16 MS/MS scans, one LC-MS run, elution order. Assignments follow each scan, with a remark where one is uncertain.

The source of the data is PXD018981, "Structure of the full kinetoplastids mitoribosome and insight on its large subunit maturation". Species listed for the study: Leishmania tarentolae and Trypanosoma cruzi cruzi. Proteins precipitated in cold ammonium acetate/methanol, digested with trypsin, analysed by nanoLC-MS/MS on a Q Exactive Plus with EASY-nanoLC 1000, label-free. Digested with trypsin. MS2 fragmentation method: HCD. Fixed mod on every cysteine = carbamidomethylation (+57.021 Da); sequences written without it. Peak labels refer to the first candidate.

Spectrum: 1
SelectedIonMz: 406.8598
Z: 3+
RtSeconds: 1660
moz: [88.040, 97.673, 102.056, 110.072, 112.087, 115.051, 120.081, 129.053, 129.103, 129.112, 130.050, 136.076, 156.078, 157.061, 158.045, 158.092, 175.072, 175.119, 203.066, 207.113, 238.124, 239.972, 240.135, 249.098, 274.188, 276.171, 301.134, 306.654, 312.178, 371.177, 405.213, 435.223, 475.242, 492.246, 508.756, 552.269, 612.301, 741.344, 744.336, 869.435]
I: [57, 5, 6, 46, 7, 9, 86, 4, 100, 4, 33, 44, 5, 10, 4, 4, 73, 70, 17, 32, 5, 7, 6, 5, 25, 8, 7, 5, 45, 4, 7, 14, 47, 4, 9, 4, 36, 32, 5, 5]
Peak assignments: 102.056 = Imm-E | 110.072 = Imm-H | 112.087 = Imm-R-NH3 | 120.081 = Imm-F | 129.112 = Imm-R | 136.076 = Imm-Y | 158.092 = y1-NH3 | 175.119 = y1 | 238.124 = y3^2+ | 312.178 = y2 | 475.242 = y3 | 744.336 = b6
Possible peptides:
1. [Gln->pyro-Glu]-QAFREEYHR	30%
Precursor neutral mass: 1217.558 Da

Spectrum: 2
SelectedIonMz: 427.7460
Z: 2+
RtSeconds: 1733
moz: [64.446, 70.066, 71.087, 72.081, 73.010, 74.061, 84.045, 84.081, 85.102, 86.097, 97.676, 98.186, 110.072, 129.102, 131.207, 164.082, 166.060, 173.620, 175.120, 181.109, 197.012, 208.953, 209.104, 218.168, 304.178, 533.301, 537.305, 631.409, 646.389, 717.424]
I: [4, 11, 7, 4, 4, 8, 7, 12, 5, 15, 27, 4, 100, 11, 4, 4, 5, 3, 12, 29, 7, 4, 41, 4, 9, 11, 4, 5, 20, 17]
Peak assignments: 86.097 = Imm-L/I | 110.072 = Imm-H | 175.120 = y1 | 181.109 = a2 | 209.104 = b2 | 304.178 = b3-H2O | 533.301 = y5 | 646.389 = y6 | 717.424 = y7
Possible peptides:
1. HALASSLR	80%
Precursor neutral mass: 853.477 Da

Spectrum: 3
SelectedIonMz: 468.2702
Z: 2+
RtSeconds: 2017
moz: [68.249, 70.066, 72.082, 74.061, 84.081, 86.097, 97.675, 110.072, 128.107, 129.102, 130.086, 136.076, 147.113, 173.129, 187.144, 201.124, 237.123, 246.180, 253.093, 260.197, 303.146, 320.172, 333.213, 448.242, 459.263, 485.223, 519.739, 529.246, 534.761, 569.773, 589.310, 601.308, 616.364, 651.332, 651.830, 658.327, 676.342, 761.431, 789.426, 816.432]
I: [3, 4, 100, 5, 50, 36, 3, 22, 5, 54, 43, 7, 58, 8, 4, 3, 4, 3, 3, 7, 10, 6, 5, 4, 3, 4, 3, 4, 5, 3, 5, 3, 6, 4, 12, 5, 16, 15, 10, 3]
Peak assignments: 70.066 = Imm-P | 74.061 = Imm-T | 84.081 = Imm-K-NH3 | 86.097 = Imm-L/I | 129.102 = y1-H2O | 130.086 = y1-NH3 | 136.076 = Imm-Y | 147.113 = y1 | 201.124 = y4-NH3^2+ | 260.197 = y2 | 303.146 = b2-NH3 | 320.172 = b2 | 459.263 = precursor-H2O^2+ | 589.310 = b5 | 616.364 = y6 | 658.327 = b6-H2O | 676.342 = b6 | 761.431 = a7 | 789.426 = b7
Possible peptides:
1. YRPTASLK	80%
Precursor neutral mass: 934.526 Da

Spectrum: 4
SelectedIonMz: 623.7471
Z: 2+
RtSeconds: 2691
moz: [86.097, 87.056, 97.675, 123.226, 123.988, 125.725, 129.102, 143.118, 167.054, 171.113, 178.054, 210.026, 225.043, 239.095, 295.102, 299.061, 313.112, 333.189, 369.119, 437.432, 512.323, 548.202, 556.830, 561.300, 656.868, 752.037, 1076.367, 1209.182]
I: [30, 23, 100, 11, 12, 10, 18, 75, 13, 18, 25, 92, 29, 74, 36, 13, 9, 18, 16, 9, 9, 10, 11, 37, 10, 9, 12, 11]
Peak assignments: none
Possible peptides: unknown
Precursor neutral mass: 1245.480 Da

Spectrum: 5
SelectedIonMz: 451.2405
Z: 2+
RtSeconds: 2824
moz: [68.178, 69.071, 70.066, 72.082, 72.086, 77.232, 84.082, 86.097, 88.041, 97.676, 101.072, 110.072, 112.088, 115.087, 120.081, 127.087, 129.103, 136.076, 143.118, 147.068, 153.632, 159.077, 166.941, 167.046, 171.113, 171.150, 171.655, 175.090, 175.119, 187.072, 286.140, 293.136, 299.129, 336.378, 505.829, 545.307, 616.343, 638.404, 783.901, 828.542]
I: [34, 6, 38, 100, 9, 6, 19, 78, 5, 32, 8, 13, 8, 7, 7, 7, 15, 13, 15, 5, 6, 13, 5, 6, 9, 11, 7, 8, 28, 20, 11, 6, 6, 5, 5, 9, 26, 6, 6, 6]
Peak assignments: 72.082 = Imm-V | 88.041 = a1 | 112.088 = Imm-R-NH3 | 159.077 = a2 | 175.119 = y1 | 187.072 = b2 | 286.140 = b3 | 545.307 = y5 | 616.343 = y6
Possible peptides:
1. DAVAAAVER	65%
Precursor neutral mass: 900.466 Da

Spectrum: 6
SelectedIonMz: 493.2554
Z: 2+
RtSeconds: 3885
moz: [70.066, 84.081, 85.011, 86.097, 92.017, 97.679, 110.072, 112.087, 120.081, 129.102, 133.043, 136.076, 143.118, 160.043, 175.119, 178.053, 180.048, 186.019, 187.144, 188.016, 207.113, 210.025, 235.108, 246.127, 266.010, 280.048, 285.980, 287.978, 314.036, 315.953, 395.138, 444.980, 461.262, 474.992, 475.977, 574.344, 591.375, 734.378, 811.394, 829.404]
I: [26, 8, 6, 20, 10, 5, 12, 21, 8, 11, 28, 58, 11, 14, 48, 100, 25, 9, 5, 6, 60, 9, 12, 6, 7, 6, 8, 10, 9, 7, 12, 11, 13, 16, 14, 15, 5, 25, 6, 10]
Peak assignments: none
Possible peptides: unassigned
Precursor neutral mass: 984.496 Da

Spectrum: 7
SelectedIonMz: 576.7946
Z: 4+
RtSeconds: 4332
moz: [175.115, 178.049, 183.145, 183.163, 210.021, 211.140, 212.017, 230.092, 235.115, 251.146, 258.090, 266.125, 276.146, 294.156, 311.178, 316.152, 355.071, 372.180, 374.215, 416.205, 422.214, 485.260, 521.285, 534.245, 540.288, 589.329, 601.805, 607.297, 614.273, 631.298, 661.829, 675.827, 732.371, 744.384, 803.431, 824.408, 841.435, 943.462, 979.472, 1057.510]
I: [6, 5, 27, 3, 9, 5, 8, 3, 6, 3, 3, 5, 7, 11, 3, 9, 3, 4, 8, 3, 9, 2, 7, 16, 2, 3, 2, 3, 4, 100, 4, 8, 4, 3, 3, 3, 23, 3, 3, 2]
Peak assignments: none
Possible peptides: unassigned
Precursor neutral mass: 2303.149 Da

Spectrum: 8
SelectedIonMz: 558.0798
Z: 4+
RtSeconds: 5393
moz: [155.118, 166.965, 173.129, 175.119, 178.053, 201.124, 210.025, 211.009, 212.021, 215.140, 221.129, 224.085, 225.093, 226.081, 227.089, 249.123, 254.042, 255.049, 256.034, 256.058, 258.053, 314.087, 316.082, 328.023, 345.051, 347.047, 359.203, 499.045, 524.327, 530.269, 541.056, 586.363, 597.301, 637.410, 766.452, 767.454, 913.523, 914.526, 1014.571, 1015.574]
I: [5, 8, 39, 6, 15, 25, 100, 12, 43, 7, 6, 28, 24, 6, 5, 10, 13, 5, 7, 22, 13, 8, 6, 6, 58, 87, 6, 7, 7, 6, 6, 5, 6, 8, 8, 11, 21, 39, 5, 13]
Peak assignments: none
Possible peptides: none found
Precursor neutral mass: 2228.290 Da

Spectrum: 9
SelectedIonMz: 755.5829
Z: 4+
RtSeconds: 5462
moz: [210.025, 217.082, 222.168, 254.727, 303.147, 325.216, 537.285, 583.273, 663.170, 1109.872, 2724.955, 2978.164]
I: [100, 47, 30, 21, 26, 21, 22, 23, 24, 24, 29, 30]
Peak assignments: 217.082 = b2 | 303.147 = y5^2+
Possible peptides:
1. DTMDLRNGNYDSHINTHTVDDVTDDR	60%
Precursor neutral mass: 3018.302 Da

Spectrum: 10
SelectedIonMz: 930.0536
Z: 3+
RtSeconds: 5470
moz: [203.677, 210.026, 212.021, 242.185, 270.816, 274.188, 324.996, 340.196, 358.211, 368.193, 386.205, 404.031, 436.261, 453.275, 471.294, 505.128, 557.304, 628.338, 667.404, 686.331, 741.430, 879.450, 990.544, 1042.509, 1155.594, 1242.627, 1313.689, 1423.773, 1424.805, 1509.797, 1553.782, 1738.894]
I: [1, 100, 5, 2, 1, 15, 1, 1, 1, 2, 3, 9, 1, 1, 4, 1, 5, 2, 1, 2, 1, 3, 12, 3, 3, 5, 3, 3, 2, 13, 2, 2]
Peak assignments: none
Possible peptides: not identified
Precursor neutral mass: 2787.139 Da

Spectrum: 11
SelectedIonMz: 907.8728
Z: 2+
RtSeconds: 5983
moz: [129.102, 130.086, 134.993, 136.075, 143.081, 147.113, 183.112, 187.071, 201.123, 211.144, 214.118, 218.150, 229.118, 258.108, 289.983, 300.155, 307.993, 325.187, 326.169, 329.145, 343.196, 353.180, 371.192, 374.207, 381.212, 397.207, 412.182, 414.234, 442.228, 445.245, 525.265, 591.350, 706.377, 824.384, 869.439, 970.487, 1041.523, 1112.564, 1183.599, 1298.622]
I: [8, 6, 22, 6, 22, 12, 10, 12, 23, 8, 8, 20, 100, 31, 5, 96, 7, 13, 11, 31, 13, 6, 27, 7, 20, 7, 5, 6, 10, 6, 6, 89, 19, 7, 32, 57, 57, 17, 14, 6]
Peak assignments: none
Possible peptides: no reliable match
Precursor neutral mass: 1813.731 Da

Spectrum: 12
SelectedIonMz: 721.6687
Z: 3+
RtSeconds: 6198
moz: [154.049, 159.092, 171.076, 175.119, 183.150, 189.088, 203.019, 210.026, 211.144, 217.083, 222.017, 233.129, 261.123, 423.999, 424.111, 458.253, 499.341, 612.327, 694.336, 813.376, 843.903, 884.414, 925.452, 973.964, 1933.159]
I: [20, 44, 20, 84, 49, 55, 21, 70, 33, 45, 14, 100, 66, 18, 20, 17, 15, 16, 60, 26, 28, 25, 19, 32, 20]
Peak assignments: 175.119 = y1 | 189.088 = a2 | 217.083 = b2 | 843.903 = y13^2+ | 973.964 = y15^2+
Possible peptides:
1. SEPYFEEEIEAYRAHHR	90%
Modified residues: none | Matched intensity: 27% | Backbone bonds with an ion: 3 of 16 | Precursor neutral mass: 2161.984 Da | Order not fixed by the main ion series: S1-E2, P3-Y4, F5-H16

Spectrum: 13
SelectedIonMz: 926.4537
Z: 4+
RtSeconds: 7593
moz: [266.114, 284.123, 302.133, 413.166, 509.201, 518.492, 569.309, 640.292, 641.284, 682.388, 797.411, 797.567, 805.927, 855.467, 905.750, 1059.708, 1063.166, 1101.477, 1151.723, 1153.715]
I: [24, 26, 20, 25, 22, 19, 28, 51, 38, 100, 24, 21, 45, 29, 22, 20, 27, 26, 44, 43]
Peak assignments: none
Possible peptides: unassigned
Precursor neutral mass: 3701.786 Da

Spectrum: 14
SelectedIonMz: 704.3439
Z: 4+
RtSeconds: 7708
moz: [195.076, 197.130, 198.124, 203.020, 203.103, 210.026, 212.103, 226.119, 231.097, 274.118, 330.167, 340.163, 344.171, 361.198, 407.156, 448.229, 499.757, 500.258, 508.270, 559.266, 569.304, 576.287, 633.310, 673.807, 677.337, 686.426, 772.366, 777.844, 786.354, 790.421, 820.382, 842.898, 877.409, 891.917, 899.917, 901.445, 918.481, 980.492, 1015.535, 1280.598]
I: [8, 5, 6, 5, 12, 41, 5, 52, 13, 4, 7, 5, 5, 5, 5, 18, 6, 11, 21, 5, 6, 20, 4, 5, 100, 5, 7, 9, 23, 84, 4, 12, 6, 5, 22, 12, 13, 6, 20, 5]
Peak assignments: none
Possible peptides: no reliable match
Precursor neutral mass: 2813.346 Da
Several fragments fit a peptide of similar m/z: TTTHKWSHWDQYLNPQITQSWR/4 at m/z 704.10, with 203.103 = b2 | 361.198 = y2 | 448.229 = y3 | 569.304 = b5 | 576.287 = y4 | 677.337 = y5 | 790.421 = y6 | 918.481 = y7 | 1015.535 = y8

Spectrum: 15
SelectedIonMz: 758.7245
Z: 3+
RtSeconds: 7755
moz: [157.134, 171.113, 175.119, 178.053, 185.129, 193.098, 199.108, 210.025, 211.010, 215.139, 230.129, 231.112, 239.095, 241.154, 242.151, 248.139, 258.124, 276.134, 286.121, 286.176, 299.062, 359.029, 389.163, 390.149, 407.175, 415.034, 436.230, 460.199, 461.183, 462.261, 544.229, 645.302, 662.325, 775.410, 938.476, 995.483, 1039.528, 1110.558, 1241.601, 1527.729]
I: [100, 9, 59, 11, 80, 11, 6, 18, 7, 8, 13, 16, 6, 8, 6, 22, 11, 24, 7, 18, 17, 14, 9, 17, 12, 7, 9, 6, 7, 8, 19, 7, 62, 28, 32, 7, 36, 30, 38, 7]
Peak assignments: 157.134 = a2 | 175.119 = y1 | 185.129 = b2 | 286.176 = b3 | 462.261 = y3
Possible peptides:
1. AITPSEMLVVREELEDMRR	30%
Precursor neutral mass: 2273.152 Da
Likely also present: QFMATYLPEFNR/2 at m/z 758.87, with 276.134 = b2 | 407.175 = b3 | 436.230 = y3 | 662.325 = y5 | 775.410 = y6 | 938.476 = y7 | 1110.558 = y9 | 1241.601 = y10

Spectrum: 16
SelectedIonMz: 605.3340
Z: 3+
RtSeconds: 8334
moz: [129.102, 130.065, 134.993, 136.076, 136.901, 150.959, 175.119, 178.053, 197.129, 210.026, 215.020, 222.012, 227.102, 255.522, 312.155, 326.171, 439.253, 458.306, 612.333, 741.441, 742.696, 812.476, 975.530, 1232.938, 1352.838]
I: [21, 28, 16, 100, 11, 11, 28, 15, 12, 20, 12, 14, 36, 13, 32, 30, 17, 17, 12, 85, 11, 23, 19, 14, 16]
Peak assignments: 136.076 = Imm-Y | 175.119 = y1 | 227.102 = internal PE | 312.155 = b3-H2O | 326.171 = internal PEV | 439.253 = internal PEVL | 458.306 = y4 | 741.441 = y6 | 812.476 = y7 | 975.530 = y8
Possible peptides:
1. ESLAPEVLYAPWGILR	90%
Modified residues: none | Matched intensity: 63% | Backbone bonds with an ion: 5 of 15 | Precursor neutral mass: 1812.980 Da | Order not fixed by the main ion series: E1-L8, P11-W12, G13-L15